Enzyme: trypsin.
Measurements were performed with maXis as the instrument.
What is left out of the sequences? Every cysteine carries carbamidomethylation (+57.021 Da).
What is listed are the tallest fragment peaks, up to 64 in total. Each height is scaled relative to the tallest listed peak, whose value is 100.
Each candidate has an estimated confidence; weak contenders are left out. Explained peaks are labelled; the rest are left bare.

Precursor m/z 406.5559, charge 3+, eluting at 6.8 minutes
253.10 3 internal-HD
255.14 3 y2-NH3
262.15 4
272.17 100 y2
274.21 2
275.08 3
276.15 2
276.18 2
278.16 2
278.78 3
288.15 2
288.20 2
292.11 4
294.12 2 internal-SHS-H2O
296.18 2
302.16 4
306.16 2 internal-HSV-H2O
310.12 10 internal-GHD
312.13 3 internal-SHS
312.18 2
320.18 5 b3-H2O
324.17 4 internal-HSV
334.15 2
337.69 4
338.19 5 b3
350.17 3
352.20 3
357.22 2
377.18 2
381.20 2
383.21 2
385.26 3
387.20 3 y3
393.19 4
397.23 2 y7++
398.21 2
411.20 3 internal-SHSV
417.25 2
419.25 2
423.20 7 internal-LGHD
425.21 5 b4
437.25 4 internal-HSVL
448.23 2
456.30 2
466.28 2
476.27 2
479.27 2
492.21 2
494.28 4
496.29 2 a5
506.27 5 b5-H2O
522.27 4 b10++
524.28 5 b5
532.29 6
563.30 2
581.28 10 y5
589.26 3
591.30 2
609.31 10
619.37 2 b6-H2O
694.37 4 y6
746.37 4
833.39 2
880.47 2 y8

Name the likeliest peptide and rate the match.
1) LSHSVLGHDPR 0.99

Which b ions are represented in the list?
b3, b4, b5 and b10.

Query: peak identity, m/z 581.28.
m/z 581.28: y5, the last 5 residues (GHDPR), charge 1+.